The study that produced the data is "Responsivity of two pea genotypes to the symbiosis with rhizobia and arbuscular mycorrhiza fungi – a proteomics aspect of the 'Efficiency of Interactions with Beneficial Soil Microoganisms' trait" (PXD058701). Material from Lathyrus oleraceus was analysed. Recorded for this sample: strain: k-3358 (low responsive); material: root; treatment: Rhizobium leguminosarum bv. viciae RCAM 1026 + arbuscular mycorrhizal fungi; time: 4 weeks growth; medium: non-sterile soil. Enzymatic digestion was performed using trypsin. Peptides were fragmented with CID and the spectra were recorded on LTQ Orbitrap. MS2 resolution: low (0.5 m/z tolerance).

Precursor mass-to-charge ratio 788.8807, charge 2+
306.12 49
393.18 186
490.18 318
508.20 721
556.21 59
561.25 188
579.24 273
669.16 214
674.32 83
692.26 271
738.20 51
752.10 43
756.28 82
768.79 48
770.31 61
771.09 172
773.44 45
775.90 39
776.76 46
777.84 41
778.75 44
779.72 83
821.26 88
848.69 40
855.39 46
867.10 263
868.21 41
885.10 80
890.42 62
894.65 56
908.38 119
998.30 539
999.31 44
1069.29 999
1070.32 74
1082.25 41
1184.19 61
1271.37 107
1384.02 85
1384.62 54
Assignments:
| m/z | ion |
|---|---|
| 1069.29 | b10 |
| 508.20 | y4 |
| 998.30 | b9 |
| 490.18 | y4-H2O |
| 579.24 | y5 |
| 692.26 | y6 |
| 669.16 | b6 |
| 561.25 | y5-H2O |
| 393.18 | y3 |
| 908.38 | y8 |
| 1271.37 | b12 |
| 821.26 | y7 |
| 674.32 | y6-H2O |
| 779.72 | parent-H2O^2 |
| 756.28 | b7 |
| 885.10 | b8 |
| 1070.32 | b10 13C |
| 890.42 | y8-H2O |
| 556.21 | b5 |
| 1384.62 | b13-H2O |
| 738.20 | b7-H2O |
| 306.12 | y2 |
| 999.31 | b9 13C |
Best match: [+42.0106]-AAIEELSELADSMR
Confidence: near certain, 99%
Modifications: acetylation on the N-terminus | Theoretical neutral mass: 1575.7450 Da | Precursor error: +1.1 ppm | Intensity explained: 80% | Bonds covered: 8 of 13 | From protein: dynamin GTPase (KIW84_076234, A0A9D4ZZ61) | Species: Pisum sativum | Observed mass: 1575.747 Da | Residues the ladder does not order: A1-E5, M13-R14